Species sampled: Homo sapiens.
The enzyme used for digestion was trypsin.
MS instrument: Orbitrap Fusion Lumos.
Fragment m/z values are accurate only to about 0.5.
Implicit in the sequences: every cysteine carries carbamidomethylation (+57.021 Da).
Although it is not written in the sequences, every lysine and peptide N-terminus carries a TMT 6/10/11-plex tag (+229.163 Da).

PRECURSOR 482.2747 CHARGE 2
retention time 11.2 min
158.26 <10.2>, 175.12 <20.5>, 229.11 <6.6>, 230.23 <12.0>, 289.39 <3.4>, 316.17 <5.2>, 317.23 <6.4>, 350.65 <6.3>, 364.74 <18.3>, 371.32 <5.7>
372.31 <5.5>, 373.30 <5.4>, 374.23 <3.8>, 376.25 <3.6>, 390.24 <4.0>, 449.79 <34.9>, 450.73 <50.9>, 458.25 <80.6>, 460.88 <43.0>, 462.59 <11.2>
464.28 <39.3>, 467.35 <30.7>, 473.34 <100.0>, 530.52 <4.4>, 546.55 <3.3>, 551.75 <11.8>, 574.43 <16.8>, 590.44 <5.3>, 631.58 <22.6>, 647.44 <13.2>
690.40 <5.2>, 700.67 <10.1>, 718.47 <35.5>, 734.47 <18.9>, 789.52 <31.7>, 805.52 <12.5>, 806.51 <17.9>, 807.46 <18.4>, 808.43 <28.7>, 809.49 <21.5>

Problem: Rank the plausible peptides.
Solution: {"SGSLGSAR": "99%"}

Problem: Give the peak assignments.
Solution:
158.26  y1-NH3
175.12  y1
229.11  y2-NH3
289.39  a1
316.17  y3-NH3
317.23  b1
390.24  y4
473.34  prec-H2O(2+)
574.43  b4
590.44  y6
631.58  b5
647.44  y7
690.40  a6
718.47  b6
789.52  b7

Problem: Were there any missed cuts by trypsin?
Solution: None present.

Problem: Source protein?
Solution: DENN domain-containing protein 4B (DENND4B, O75064), residues 961 to 968.